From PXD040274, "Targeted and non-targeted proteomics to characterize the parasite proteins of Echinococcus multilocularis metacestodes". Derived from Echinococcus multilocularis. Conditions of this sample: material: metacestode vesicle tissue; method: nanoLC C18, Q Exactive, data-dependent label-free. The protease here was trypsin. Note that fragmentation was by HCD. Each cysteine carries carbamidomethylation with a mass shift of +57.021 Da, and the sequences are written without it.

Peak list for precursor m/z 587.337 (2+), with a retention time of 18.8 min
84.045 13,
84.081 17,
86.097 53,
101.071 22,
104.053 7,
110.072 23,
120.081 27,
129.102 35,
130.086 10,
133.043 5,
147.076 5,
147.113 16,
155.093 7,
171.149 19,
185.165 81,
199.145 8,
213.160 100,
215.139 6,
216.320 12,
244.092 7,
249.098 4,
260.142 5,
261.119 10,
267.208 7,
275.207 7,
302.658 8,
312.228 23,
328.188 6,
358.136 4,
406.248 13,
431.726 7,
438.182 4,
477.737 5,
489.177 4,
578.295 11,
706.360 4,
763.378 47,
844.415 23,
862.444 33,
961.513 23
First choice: VLVVGQGDMKK (confidence 0.99)
PTMs: none
Formula: C51H92N14O15S
Share of listed intensity explained: 77%
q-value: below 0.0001
From protein: Cat eye syndrome critical region protein 5 (EmuJ_000771600, A0A068YD55)
Measured neutral mass: 1172.659 Da
Order not fixed by the main ion series: V1-L2, G7-D8
Ions assigned:
y1 +K 147.113
y2 +K 275.207
y3 +M 406.248
y5 +GD 578.295
y6 +Q 706.360
y7 +G 763.378
y8 +V 862.444
y8^2 431.726
y9 +V 961.513
b2 +VL 213.160
b3 +V 312.228
y1-H2O 129.102
y1-NH3 130.086
a2 185.165
internal VV-CO 171.149
internal VV 199.145
internal MK 260.142
internal GQGD 358.136
immonium Q-NH3 84.045
immonium K-NH3 84.081
immonium L/I 86.097
immonium Q 101.071
immonium M 104.053